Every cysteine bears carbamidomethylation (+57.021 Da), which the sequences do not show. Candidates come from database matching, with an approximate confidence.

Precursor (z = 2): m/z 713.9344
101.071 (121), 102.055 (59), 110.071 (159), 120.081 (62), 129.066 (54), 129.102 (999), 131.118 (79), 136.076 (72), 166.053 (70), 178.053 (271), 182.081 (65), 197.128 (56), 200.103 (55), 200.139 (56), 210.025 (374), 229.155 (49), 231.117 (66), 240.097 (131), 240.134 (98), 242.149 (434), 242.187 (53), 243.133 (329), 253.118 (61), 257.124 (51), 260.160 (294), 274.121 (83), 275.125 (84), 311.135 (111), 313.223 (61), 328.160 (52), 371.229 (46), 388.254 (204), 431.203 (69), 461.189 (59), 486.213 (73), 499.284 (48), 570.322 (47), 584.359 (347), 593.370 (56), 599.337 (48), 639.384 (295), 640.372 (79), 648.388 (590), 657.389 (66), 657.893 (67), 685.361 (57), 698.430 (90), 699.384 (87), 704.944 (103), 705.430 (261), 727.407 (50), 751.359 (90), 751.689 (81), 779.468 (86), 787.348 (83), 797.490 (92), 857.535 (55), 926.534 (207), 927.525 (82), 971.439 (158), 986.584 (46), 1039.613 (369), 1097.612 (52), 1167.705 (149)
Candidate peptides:
  KALQEKVEIKQL [near certain]
Modified residues: none
Elemental formula: C64H115N17O19
Calculated mass: 1425.8555 Da
Share of listed intensity explained: 50%
Cleavages seen: 10 of 11
Neutral mass: 1425.854 Da
Peaks accounted for:
101.071 121 imm. Q
102.055 59 imm. E
110.071 159 none
120.081 62 none
129.066 54 none
129.102 999 none
131.118 79 none
136.076 72 none
166.053 70 none
178.053 271 none
182.081 65 none
197.128 56 none
200.103 55 none
200.139 56 b2
210.025 374 none
229.155 49 none
231.117 66 none
240.097 131 none
240.134 98 none
242.149 434 y2-H2O
242.187 53 internal-IK
243.133 329 y2-NH3
253.118 61 none
257.124 51 none
260.160 294 y2
274.121 83 none
275.125 84 none
311.135 111 none
313.223 61 b3
328.160 52 none
371.229 46 y3-NH3
388.254 204 y3
431.203 69 none
461.189 59 none
486.213 73 none
499.284 48 internal-LQEK
570.322 47 b5
584.359 347 b10++
593.370 56 none
599.337 48 none
639.384 295 b11-H2O++
640.372 79 none
648.388 590 b11++
657.389 66 none
657.893 67 none
685.361 57 none
698.430 90 b6
699.384 87 none
704.944 103 none
705.430 261 p-NH3++
727.407 50 none
751.359 90 none
751.689 81 none
779.468 86 b7-H2O
787.348 83 none
797.490 92 b7
857.535 55 y7
926.534 207 b8
927.525 82 none
971.439 158 none
986.584 46 y8
1039.613 369 b9
1097.612 52 y9-NH3
1167.705 149 b10

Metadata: Organism: Homo sapiens. Sarkosyl-insoluble filaments were extracted from cortex of individuals with FTLD-TDP Type C and analysed by chymotryptic peptide mass spectrometry. The aim was to identify the proteins that make up the filaments, including ANXA11 together with TDP-43. Runs are STAGE-tip peptide fractions from two individuals. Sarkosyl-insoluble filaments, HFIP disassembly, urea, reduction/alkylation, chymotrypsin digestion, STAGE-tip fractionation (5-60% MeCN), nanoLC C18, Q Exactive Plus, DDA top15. The protease here was chymotrypsin. Fragmentation was carried out by HCD, with Q Exactive Plus as the instrument.